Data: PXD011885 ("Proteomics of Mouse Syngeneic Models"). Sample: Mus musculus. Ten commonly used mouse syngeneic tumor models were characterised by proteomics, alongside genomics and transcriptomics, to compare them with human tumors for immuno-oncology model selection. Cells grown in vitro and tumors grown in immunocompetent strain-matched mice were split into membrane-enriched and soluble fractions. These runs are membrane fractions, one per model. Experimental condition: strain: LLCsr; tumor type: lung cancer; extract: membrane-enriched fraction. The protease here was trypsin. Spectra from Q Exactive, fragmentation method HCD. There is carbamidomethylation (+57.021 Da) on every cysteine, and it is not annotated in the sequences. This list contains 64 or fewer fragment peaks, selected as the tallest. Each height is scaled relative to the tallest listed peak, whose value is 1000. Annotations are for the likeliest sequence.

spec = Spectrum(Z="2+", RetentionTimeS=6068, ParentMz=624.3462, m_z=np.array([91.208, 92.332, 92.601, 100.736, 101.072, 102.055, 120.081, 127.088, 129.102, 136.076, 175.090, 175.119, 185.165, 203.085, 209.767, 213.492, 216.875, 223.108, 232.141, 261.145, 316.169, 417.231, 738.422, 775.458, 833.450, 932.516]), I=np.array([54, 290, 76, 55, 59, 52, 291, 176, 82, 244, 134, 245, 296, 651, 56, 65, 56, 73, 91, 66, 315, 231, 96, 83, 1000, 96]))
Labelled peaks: 175.119 y1 | 833.450 y7 | 417.231 y7²⁺ | 932.516 y8 | 203.085 b2 | 316.169 b3 | 175.090 a2 | 102.055 imm(E) | 120.081 imm(F)
Putative IDs: {"AMIVPAFETLR": 0.90}
Molecular formula: C57H94N14O15S; Mass error: +2.8 ppm; From protein: Xylosyl- and glucuronyltransferase LARGE1 (Large1, Q9Z1M7); Protein positions: 591-601; Taxon: Mus musculus; Order not shown by the fragments: A1-M2, P5-L10